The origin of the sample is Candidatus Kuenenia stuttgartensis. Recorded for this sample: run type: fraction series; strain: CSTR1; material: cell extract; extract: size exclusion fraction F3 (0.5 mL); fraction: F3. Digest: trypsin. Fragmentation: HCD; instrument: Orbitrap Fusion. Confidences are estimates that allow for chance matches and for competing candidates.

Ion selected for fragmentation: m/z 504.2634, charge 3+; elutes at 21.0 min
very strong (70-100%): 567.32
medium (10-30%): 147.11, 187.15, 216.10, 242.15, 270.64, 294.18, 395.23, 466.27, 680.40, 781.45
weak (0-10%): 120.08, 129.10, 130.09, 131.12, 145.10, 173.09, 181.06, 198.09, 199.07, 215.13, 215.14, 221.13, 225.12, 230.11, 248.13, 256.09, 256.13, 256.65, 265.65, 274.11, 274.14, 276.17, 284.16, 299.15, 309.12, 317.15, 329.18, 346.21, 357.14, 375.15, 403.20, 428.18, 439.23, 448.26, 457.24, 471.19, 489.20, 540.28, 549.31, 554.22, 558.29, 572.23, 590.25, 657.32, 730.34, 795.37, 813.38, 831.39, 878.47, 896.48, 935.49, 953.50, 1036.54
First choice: IQSQTGDTITATFK, high
Modified residues: none; Precursor error: +0.6 ppm; Intensity explained: 83%; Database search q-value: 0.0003; Source protein: S-layer protein (KsCSTR_09970, A0A6G7GLF5); Position in protein: 1217-1230; Taxon: Kuenenia stuttgartiensis; Precursor neutral mass: 1509.768 Da; Order not shown by the fragments: I1-Q2
Ion assignments:
immonium F: 120.08
y1-H2O: 129.10
y1-NH3: 130.09
int(TA-CO): 145.10
y1: 147.11
int(TA): 173.09
int(TI-CO): 187.15
int(QS-H2O): 198.09
int(TI): 215.14
int(QS): 216.10
b2-NH3: 225.12
int(QT): 230.11
b2: 242.15
int(TGD-H2O): 256.09
int(TAT-H2O): 256.13
int(TGD): 274.11
int(TAT): 274.14
y2-H2O: 276.17
y5^2: 284.16
y2: 294.18
int(SQT): 317.15
b3: 329.18
int(TGDT): 375.15
y3: 395.23
b4-H2O: 439.23
y4-H2O: 448.26
b4: 457.24
y4: 466.27
b5-H2O: 540.28
y5-H2O: 549.31
b5: 558.29
y5: 567.32
y6: 680.40
b7: 730.34
y7: 781.45
b8-H2O: 813.38
b8: 831.39
y8-H2O: 878.47
y8: 896.48
y9-H2O: 935.49
y9: 953.50
y10-H2O: 1036.54